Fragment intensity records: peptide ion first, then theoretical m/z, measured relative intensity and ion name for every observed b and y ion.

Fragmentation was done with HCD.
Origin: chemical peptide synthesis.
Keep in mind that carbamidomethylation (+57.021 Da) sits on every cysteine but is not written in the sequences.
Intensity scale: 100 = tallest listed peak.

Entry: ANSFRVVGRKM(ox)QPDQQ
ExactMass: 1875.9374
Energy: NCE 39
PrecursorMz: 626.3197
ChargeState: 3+
productMz: [147.08, 186.09, 273.12, 275.14, 288.65, 487.21, 494.28, 558.33, 576.29, 631.84, 675.36, 695.87, 729.39, 744.40, 774.43, 801.91, 802.92, 831.45, 865.94, 987.55]
rel_int: [100, 38, 14, 5, 2, 7, 17, 33, 17, 17, 12, 33, 5, 5, 12, 60, 12, 7, 7, 12]
label: ["y1", "b2", "b3", "y2", "b5^2", "y4", "b9^2", "b10^2", "b5", "b11^2", "b6", "b12^2", "y12^2", "b13^2", "b7", "b14^2", "y13^2", "b8", "b15^2", "b9"]

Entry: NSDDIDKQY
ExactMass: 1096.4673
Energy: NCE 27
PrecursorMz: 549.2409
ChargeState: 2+
productMz: [182.08, 202.08, 310.14, 317.11, 394.67, 432.14, 438.23, 458.70, 492.22, 545.22, 553.26, 660.25, 666.35, 781.37, 788.34, 896.40, 916.40, 983.43]
rel_int: [88, 100, 22, 13, 6, 32, 19, 3, 3, 8, 35, 6, 13, 19, 7, 31, 18, 9]
label: ["y1", "b2", "y2", "b3", "b7^2", "b4", "y3", "b8^2", "y8^2", "b5", "y4", "b6", "y5", "y6", "b7", "y7", "b8", "y8"]

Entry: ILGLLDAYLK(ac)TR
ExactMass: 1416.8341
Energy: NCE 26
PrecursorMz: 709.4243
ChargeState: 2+
productMz: [175.12, 227.18, 276.17, 284.20, 397.28, 446.27, 510.36, 511.29, 559.36, 567.83, 596.34, 625.39, 652.88, 696.43, 722.42, 793.46, 859.49, 908.48, 972.58, 1021.57, 1134.65, 1142.68, 1191.67, 1304.76]
rel_int: [4, 36, 12, 65, 49, 22, 13, 4, 26, 2, 6, 6, 16, 5, 37, 34, 7, 100, 2, 87, 8, 2, 75, 4]
label: ["y1", "b2", "y2", "b3", "b4", "y3", "b5", "y8^2", "y4", "y9^2", "y10^2", "b6", "y11^2", "b7", "y5", "y6", "b8", "y7", "b9", "y8", "y9", "b10", "y10", "y11"]

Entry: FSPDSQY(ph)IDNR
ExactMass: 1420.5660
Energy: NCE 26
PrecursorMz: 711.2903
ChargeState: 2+
productMz: [175.12, 235.11, 289.16, 404.19, 488.20, 517.27, 594.24, 637.76, 760.30, 888.36, 975.39, 1090.42, 1187.47]
rel_int: [1, 4, 8, 2, 1, 2, 100, 8, 4, 2, 6, 3, 6]
label: ["y1", "b2", "y2", "y3", "y7^2", "y4", "y9^2", "y10^2", "y5", "y6", "y7", "y8", "y9"]

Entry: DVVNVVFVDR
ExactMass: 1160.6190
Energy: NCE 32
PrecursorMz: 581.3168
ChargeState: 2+
productMz: [175.12, 215.10, 290.15, 314.17, 389.21, 428.21, 527.28, 536.28, 635.35, 734.42, 848.46, 947.53]
rel_int: [41, 60, 5, 6, 8, 13, 12, 53, 95, 47, 100, 46]
label: ["y1", "b2", "y2", "b3", "y3", "b4", "b5", "y4", "y5", "y6", "y7", "y8"]

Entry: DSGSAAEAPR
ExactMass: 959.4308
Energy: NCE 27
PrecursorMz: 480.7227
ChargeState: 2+
productMz: [203.07, 272.17, 343.21, 347.12, 418.16, 472.25, 543.29, 614.33, 701.36, 758.38, 845.41]
rel_int: [29, 11, 42, 8, 11, 64, 100, 77, 45, 64, 6]
label: ["b2", "y2", "y3", "b4", "b5", "y4", "y5", "y6", "y7", "y8", "y9"]

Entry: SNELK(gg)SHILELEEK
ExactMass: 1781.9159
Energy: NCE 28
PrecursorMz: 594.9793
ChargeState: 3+
productMz: [147.11, 202.08, 276.16, 331.12, 387.19, 405.20, 437.25, 444.21, 455.72, 505.78, 512.26, 518.28, 549.30, 633.33, 647.32, 670.36, 686.35, 689.87, 726.91, 754.39, 760.41, 791.43, 818.91, 848.45, 873.49, 910.44, 1010.55, 1097.58]
rel_int: [6, 50, 19, 24, 3, 5, 2, 3, 3, 5, 3, 10, 25, 2, 12, 70, 2, 4, 83, 4, 30, 100, 3, 12, 15, 3, 6, 12]
label: ["y1", "b2", "y2", "b3", "b6^2", "y3", "y7^2", "b4", "b7^2", "y8^2", "b8^2", "y4", "y9^2", "b10^2", "y5", "y10^2", "b5", "b11^2", "y11^2", "b12^2", "y6", "y12^2", "b13^2", "y13^2", "y7", "b7", "y8", "y9"]

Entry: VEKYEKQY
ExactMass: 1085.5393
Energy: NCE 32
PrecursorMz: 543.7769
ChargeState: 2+
productMz: [182.08, 229.12, 310.14, 429.72, 438.23, 453.24, 494.24, 520.28, 567.28, 649.32, 730.34, 777.41, 858.44, 987.48]
rel_int: [50, 65, 36, 78, 54, 22, 25, 26, 36, 26, 75, 31, 100, 39]
label: ["y1", "b2", "y2", "y6^2", "y3", "b7^2", "y7^2", "b4", "y4", "b5", "y5", "b6", "y6", "y7"]

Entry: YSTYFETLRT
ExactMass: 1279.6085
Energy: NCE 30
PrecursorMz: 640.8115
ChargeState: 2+
productMz: [120.07, 251.10, 276.17, 352.15, 383.71, 389.25, 465.24, 490.30, 515.21, 619.34, 766.41, 929.47, 1030.52, 1117.55]
rel_int: [1, 26, 10, 8, 4, 9, 3, 29, 1, 53, 100, 47, 42, 26]
label: ["y1", "b2", "y2", "b3", "y6^2", "y3", "y7^2", "y4", "b4", "y5", "y6", "y7", "y8", "y9"]

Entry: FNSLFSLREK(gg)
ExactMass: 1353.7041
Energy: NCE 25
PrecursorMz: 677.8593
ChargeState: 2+
productMz: [261.16, 262.12, 349.15, 390.20, 447.25, 462.23, 503.79, 546.30, 547.30, 604.33, 609.30, 659.38, 696.34, 746.42, 809.42, 893.48, 965.52, 1006.57, 1093.60, 1207.64]
rel_int: [10, 39, 29, 7, 4, 11, 2, 20, 13, 9, 6, 18, 2, 69, 1, 100, 11, 21, 43, 3]
label: ["y1", "b2", "b3", "y2", "y6^2", "b4", "y7^2", "y3", "y8^2", "y9^2", "b5", "y4", "b6", "y5", "b7", "y6", "b8", "y7", "y8", "y9"]